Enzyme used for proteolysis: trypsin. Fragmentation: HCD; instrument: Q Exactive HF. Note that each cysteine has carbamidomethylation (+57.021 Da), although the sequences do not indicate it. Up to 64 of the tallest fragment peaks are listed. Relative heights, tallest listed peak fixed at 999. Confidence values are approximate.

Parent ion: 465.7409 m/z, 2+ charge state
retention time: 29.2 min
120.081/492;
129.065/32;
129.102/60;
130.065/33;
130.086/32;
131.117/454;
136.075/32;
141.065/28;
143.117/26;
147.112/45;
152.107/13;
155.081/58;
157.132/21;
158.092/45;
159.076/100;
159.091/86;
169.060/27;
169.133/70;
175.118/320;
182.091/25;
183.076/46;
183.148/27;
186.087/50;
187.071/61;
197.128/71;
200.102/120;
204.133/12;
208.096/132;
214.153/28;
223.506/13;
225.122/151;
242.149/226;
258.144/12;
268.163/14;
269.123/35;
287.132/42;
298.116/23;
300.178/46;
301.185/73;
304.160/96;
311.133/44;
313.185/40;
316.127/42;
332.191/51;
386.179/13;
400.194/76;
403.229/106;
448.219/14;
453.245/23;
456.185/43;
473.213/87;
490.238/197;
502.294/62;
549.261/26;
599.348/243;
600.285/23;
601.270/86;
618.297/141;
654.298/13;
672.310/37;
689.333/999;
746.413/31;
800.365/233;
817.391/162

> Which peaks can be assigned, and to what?
mz,ion
175.118,y(1)
304.160,y(2)
490.238,y(3)
618.297,y(4)
689.333,y(5)
817.391,y(6)
242.149,b(2)
313.185,b(3)
158.092,y(1)-NH3
287.132,y(2)-NH3
473.213,y(3)-NH3
600.285,y(4)-H2O
601.270,y(4)-NH3
672.310,y(5)-NH3
800.365,y(6)-NH3
400.194,y(6)-H2O(2+)
225.122,b(2)-NH3
214.153,a(2)
200.102,int. QA
298.116,int. WE-H2O
316.127,int. WE
386.179,int. AQW
159.091,Imm-W

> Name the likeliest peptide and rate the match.
LQAQWER [confident]

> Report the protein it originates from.
Scaffold attachment factor B1 (Safb, D3YXK2), residues 654 to 660 (shared; other genes: 1).

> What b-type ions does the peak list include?
b2 and b3.

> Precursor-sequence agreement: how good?
m/z (calc) = 465.7432; error = -5.0 ppm.

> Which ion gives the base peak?
What appears at m/z 689.333 is y(5), namely the last 5 residues (AQWER), charge 1+.